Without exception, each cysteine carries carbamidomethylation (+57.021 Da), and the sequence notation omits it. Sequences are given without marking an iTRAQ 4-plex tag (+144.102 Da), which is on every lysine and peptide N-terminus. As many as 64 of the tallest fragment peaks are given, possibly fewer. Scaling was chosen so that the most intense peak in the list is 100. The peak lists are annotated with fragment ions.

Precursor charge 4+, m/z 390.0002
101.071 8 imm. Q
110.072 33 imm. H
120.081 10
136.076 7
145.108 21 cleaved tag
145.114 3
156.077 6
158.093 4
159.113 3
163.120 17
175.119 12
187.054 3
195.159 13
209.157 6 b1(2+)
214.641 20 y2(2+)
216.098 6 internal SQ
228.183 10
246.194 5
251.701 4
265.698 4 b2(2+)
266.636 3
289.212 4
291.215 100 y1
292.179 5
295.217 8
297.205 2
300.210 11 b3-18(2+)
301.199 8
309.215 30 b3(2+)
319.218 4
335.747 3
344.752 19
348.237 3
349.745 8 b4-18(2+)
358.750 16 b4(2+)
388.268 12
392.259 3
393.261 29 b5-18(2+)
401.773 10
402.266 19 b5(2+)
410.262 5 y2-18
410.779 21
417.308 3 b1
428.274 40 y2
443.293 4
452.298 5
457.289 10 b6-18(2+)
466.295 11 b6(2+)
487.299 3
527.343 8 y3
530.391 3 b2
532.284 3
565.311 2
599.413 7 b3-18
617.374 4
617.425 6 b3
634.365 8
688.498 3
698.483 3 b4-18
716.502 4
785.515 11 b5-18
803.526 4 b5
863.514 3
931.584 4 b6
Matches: {"KLSVSQVVHK": "confident, 99%"}
Mods: only the fixed ones; Monoisotopic mass: 1555.9775 Da; Precursor mass error: -3.7 ppm; Share of listed intensity explained: 64%; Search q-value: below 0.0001; Source protein: Serine protease inhibitor A3K (Serpina3k, P07759); Residues: 351-360; Organism: Mus musculus; Neutral mass: 1555.972 Da; Residues the ladder does not order: none

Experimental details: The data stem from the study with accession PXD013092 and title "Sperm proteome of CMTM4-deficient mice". The specimen is from Mus musculus. Sample conditions: material: sperm; itraq mix: Cmtm4 knockout and wild type. Protease used: trypsin. MS instrument: Q Exactive.